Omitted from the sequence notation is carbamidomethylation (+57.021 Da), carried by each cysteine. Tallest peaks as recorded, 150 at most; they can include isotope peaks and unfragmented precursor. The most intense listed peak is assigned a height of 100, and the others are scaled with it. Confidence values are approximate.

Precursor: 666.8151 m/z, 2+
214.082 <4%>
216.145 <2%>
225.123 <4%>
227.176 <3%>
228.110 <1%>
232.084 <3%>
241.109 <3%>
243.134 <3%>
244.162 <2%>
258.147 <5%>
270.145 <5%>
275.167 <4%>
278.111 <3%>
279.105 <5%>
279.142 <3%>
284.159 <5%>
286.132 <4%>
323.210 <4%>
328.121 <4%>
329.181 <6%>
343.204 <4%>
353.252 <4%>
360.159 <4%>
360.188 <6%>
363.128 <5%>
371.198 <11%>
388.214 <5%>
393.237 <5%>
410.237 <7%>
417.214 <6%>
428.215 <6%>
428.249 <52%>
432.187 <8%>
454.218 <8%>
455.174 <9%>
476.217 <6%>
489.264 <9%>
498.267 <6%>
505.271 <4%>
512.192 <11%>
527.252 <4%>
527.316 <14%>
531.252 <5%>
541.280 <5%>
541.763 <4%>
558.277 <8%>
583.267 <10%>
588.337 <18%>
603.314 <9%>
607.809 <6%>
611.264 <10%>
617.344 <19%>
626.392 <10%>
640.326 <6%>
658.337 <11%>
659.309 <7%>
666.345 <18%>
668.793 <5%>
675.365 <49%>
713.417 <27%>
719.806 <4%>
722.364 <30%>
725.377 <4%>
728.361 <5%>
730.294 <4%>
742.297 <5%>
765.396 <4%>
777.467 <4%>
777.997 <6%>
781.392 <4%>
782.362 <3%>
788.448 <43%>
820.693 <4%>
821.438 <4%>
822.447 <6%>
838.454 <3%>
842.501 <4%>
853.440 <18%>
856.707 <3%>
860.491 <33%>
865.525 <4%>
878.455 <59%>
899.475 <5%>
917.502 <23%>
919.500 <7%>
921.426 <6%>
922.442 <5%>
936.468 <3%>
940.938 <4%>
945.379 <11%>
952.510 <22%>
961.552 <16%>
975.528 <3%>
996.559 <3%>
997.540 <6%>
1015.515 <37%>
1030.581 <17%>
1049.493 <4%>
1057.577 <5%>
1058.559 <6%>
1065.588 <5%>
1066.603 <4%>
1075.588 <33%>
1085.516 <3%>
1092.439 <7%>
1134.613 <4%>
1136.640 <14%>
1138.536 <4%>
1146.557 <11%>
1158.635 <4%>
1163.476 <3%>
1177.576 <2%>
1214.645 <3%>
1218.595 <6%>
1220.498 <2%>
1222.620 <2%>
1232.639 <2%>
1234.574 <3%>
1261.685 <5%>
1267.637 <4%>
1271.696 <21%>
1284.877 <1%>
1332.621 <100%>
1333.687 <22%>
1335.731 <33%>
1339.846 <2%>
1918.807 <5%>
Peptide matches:
#1 DAMHGVMGPYVR - 99%
Mods: none
Elemental formula: C57H89N17O16S2
Calculated monoisotopic mass: 1331.6115 Da
Backbone bonds with an ion: 6 of 11
From protein: Phosphoglucomutase-like protein 5 (PGM5, Q15124)
Protein's organism: Homo sapiens
Cleavage: one end was not made by the enzyme
Peaks accounted for: y6 722.36, y7 +V 821.44, y8 +G 878.46, y9 +H 1015.52, y10 +M 1146.56, b4 455.17, b5 +G 512.19, b6 +V 611.26, b7 +M 742.30, a6 583.27, prec 1332.62

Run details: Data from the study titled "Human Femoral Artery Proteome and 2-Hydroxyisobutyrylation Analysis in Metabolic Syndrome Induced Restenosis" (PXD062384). Taxonomy: Homo sapiens. Peptides were generated by digestion with trypsin. MS used: timsTOF Pro. The peak lists were processed by MaxQuant, which moves fragments of known charge to their 1+ m/z.